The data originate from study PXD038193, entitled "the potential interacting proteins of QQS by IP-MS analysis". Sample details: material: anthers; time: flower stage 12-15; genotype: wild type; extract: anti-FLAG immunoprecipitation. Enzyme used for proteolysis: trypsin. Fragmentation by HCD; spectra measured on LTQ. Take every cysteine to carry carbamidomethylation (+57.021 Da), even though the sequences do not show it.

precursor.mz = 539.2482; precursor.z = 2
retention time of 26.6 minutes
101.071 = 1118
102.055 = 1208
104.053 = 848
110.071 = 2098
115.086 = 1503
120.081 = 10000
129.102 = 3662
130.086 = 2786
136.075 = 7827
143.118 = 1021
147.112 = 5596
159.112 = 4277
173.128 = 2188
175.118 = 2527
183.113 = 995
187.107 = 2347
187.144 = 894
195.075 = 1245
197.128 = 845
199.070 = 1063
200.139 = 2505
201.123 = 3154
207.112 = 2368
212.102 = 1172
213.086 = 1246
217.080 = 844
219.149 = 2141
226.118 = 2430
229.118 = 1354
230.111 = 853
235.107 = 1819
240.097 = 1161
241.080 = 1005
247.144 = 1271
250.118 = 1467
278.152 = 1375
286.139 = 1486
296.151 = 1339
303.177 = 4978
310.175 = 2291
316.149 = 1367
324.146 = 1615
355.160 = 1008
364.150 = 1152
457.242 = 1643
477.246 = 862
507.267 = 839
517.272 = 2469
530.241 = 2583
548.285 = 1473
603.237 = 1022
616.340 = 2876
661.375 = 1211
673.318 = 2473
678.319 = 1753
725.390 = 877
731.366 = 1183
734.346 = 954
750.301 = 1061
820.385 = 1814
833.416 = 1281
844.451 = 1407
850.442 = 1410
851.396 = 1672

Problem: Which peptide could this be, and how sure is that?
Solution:
#1 QEFSEFYK: 99%

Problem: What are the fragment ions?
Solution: 120.08 [imm. F]; 136.08 [imm. Y]; 147.11 [y1]; 129.10 [y1-H2O]; 130.09 [y1-NH3]; 530.24 [precursor-H2O++]; 673.32 [y5]; 310.18 [y2]; 820.39 [y6]; 457.24 [y3]; 102.06 [imm. E]; 240.10 [b2-H2O]; 364.15 [int EFS]; 101.07 [a1]; 750.30 [b6-H2O]; 603.24 [b5-H2O]; 241.08 [b2-NH3]; 230.11 [a2]

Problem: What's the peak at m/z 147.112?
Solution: The signal at m/z 147.112 corresponds to y1, namely the last residue (K), charge 1+.

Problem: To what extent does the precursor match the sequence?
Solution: Error +0.3 ppm vs. calculated m/z 539.2480.